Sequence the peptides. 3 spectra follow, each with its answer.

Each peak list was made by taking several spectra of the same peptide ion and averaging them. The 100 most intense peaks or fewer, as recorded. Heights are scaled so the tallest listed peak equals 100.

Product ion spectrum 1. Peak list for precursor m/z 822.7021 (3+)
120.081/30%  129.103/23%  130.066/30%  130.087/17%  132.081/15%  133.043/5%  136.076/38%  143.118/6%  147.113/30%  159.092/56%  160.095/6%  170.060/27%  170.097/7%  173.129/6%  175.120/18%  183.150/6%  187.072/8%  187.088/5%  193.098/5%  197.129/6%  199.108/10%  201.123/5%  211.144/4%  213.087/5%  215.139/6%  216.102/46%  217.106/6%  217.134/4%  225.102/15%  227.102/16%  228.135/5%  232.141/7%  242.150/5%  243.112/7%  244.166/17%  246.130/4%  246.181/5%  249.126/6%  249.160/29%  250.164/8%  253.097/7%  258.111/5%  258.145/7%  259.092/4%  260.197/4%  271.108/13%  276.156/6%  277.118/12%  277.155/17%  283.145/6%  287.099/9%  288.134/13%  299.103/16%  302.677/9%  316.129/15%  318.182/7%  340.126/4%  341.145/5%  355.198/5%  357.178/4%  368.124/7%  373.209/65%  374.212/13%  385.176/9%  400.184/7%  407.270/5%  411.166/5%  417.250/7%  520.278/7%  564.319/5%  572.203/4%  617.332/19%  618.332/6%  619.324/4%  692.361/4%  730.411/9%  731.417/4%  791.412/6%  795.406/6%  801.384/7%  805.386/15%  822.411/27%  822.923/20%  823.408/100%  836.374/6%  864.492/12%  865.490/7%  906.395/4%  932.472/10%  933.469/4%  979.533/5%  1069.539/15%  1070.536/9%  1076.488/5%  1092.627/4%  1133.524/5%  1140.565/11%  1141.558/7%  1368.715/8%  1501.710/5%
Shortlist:
* WESGEEFTC(cam)TVAHSDLPFPEK, near certain
Ions assigned:
147.11 y1
276.16 y2
373.21 y3
520.28 y4
617.33 y5
730.41 y6
932.47 y8
1069.54 y9
1140.57 y10
801.38 y14(2+)
316.13 b2
129.10 y1-H2O
130.09 y1-NH3
258.15 y2-H2O
130.07 y2-NH3(2+)
355.20 y3-H2O
288.13 a2
340.13 internal-HSD
411.17 internal-AHSD
120.08 imm F
133.04 imm C(cam)
159.09 imm W
160.10 imm W isotope
374.21 y3 isotope
618.33 y5 isotope
619.32 y5 2nd isotope
731.42 y6 isotope
933.47 y8 isotope
1070.54 y9 isotope
1141.56 y10 isotope

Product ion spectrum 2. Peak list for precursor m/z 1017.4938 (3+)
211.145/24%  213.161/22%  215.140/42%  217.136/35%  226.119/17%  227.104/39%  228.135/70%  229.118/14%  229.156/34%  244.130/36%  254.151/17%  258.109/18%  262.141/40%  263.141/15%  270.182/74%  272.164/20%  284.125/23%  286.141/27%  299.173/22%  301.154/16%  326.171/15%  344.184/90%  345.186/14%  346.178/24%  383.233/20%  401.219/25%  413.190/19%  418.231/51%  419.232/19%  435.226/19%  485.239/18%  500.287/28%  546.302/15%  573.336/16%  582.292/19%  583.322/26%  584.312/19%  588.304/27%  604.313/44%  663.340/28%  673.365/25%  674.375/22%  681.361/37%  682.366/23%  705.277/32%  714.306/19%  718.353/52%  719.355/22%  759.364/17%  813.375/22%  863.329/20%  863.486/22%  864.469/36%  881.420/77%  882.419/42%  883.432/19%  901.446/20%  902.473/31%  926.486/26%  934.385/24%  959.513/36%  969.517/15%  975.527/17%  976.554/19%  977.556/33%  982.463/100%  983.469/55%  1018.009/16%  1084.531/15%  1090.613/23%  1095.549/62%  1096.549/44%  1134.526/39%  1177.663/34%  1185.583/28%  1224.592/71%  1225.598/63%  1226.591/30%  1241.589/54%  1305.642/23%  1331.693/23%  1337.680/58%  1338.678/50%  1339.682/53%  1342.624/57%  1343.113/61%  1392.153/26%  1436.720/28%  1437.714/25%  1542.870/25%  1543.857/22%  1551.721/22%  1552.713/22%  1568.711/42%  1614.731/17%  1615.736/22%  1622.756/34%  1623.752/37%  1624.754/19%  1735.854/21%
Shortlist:
* YSLAFVGYGPETEEAVIELTYNWGVDK, near certain
Ions assigned:
262.14 y2
418.23 y4
604.31 y5
718.35 y6
881.42 y7
982.46 y8
1095.55 y9
1224.59 y10
1337.68 y11
435.23 b4
582.29 b5
681.36 b6
901.45 b8
1614.73 b15
244.13 y2-H2O
344.18 y3-NH3
346.18 b3-H2O
254.15 internal-SLA-H2O
272.16 internal-SLA
284.13 internal-GPE
419.23 internal-SLAF
263.14 y2 isotope
345.19 y3-NH3 isotope
682.37 b6 isotope
719.36 y6 isotope
882.42 y7 isotope
883.43 y7 2nd isotope
983.47 y8 isotope
1096.55 y9 isotope
1225.60 y10 isotope
1226.59 y10 2nd isotope
1338.68 y11 isotope
1339.68 y11 2nd isotope
1615.74 b15 isotope

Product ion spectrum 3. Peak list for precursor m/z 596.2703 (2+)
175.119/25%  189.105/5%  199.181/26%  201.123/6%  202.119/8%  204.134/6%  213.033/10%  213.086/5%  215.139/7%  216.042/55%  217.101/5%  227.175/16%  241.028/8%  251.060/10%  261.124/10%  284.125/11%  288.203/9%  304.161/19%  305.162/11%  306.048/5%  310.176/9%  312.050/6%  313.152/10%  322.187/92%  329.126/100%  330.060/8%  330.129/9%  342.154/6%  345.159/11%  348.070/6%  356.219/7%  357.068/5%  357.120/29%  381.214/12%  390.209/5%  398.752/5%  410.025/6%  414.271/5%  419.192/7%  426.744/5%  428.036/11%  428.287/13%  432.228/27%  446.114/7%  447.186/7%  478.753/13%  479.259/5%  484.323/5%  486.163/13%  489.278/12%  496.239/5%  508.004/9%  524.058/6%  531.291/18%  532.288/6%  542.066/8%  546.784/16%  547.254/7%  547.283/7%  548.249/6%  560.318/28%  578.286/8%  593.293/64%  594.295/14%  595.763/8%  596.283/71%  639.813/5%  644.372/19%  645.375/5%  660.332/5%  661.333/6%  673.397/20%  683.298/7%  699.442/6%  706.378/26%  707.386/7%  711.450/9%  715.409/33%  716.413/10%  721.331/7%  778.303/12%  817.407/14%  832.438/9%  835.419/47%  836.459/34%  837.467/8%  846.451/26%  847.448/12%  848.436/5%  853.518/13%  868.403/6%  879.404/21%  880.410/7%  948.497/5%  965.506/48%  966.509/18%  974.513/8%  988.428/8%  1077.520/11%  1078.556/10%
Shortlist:
* Y(ph)IELPDAYK, near certain
Ions assigned:
310.18 y2
381.21 y3
496.24 y4
593.29 y5
706.38 y6
835.42 y7
948.50 y8
357.12 b2
486.16 b3
817.41 y7-H2O
216.04 a1
329.13 a2
284.13 internal-PDA
356.22 internal-IEL
447.19 internal-PDAY
330.13 a2 isotope
594.30 y5 isotope
707.39 y6 isotope

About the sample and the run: The specimen is from Escherichia coli. MS2 fragmentation method: HCD.